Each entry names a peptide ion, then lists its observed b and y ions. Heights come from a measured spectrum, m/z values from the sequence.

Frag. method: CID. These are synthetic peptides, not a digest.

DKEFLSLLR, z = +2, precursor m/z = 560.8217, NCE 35
175.119	3	y1
244.129	16	b2
288.203	5	y2
373.172	25	b3
401.287	8	y3
488.319	46	y4
503.308	69	y8 2+
520.240	12	b4
601.403	43	y5
633.324	16	b5
720.356	3	b6
748.472	99	y6
833.440	2	b7
877.514	100	y7
946.524	5	b8

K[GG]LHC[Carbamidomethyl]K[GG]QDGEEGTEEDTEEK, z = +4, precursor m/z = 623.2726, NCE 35
276.155	22	y2
311.140	2	y5 2+
356.229	6	b2
375.661	4	y6 2+
399.193	1	b8 3+
405.198	8	y3
440.183	10	y7 2+
442.207	4	b9 3+
448.232	7	b5 2+
485.221	17	b10 3+
490.706	16	y8 2+
493.288	8	b3
504.228	14	b11 3+
506.246	30	y4
512.261	11	b6 2+
519.217	12	y9 2+
537.911	63	b12 3+
569.775	20	b7 2+
580.925	100	b13 3+
583.738	5	y10 2+
598.285	2	b8 2+
653.319	2	b4
662.807	50	b9 2+
676.770	2	y12 2+
695.964	12	b16 3+
712.287	2	y17 3+
727.328	49	b10 2+
734.284	6	y13 2+
738.978	13	b17 3+
750.315	81	y6
755.839	31	b11 2+
781.992	22	b18 3+
798.313	6	y14 2+
806.363	48	b12 2+
870.884	13	b13 2+
879.358	30	y7
935.405	2	b14 2+
980.405	4	y8
992.919	2	b15 2+
1037.427	3	y9

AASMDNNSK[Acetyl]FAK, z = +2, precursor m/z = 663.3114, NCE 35
218.150	8	y2
230.114	6	b3
361.154	2	b4
365.218	30	y3
476.181	10	b5
483.238	4	y8 2+
535.324	14	y4
548.758	20	y9 2+
554.740	3	b10 2+
590.224	12	b6
592.274	100	y10 2+
622.356	25	y5
627.793	8	y11 2+
704.267	4	b7
736.399	19	y6
791.299	3	b8
850.442	38	y7
961.404	9	b9
965.469	72	y8
1096.509	16	y9
1108.473	9	b10
1179.510	16	b11
1183.541	11	y10

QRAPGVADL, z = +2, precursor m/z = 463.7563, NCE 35
247.129	34	y2
285.167	6	b2
305.177	8	b6 2+
318.166	19	y3
340.696	8	b7 2+
356.204	17	b3
398.209	100	b8 2+
510.278	3	b5
571.309	19	y6
609.347	45	b6
642.346	6	y7
680.384	42	b7
795.411	14	b8

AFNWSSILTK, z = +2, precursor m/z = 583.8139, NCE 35
219.113	21	b2
248.160	10	y2
333.156	19	b3
361.245	17	y3
474.761	59	y8 2+
519.235	28	b4
548.295	10	y9 2+
561.361	29	y5
606.267	8	b5
648.393	86	y6
693.299	3	b6
806.383	5	b7
834.472	57	y7
919.467	10	b8
948.515	100	y8
1020.515	8	b9

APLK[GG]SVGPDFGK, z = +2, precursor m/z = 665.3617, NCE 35
204.134	6	y2
282.181	6	b3
351.203	54	y3
466.230	4	y4
490.264	2	b9 2+
524.319	59	b4
563.282	32	y5
581.317	45	y10 2+
592.309	2	b11 2+
611.351	18	b5
620.304	97	y6
629.843	95	y11 2+
710.420	41	b6
719.372	32	y7
767.441	25	b7
806.404	100	y8
864.494	2	b8
979.521	49	b9
1048.542	34	y9
1126.589	20	b10
1161.626	14	y10
1183.611	9	b11

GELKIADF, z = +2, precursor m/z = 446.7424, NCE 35
166.086	33	y1
187.071	43	b2
281.113	46	y2
300.155	19	b3
352.150	6	y3
353.710	6	y6 2+
364.203	4	b7 2+
418.232	6	y7 2+
428.250	15	b4
465.234	13	y4
541.334	13	b5
593.329	47	y5
612.372	55	b6
706.413	100	y6
727.398	76	b7